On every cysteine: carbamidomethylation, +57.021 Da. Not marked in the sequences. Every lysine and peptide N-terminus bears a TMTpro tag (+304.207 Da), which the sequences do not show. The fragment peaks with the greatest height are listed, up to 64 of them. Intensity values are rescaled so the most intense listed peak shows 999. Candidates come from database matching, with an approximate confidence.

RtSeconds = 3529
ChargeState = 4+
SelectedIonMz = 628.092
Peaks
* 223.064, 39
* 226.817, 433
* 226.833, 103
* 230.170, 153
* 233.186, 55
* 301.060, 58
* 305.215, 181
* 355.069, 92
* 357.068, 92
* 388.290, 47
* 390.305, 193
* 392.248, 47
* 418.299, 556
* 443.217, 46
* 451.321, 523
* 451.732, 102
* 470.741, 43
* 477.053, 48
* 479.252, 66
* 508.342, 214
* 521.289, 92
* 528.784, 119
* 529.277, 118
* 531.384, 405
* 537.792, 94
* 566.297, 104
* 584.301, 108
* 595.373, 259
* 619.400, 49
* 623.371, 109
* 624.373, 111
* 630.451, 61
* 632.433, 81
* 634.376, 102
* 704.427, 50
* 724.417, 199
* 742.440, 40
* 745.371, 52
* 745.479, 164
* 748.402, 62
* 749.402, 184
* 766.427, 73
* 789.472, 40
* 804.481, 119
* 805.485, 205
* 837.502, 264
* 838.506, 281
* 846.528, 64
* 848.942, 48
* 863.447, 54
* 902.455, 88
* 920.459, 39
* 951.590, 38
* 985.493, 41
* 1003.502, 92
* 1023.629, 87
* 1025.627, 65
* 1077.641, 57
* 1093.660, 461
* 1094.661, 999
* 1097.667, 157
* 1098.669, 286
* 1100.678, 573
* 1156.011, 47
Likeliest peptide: IIVDTYGGHGAHGGGAFSGK
How sure: almost certain
Runners-up: none in contention
Mods: only the fixed ones
Chemical formula: C100[13C]14H175N27[15N]4O32
Calculated monoisotopic mass: 2508.3371 Da
Matched intensity: 29%
Bonds covered: 10 of 19
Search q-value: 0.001
Taxon: Bdellovibrio bacteriovorus
Neutral mass: 2508.339 Da
Assignments: 451.32 (y1) | 508.34 (y2) | 595.37 (y3) | 742.44 (y4) | 418.30 (b1) | 531.38 (b2) | 630.45 (b3) | 745.48 (b4) | 846.53 (b5) | 848.94 (b15++) | 566.30 (b15+++) | 390.31 (a1) | 305.22 (whole tag)

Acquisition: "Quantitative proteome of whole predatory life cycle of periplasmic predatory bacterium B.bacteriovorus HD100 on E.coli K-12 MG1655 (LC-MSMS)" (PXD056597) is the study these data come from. Species: Bdellovibrio bacteriovorus HD100. Recorded for this sample: strain: HD100 and K-12 MG1655; material: cell pellet; genotype: wild type; medium: Ca/HEPES buffer. The enzyme used for digestion was trypsin. The data come from Orbitrap Fusion Lumos.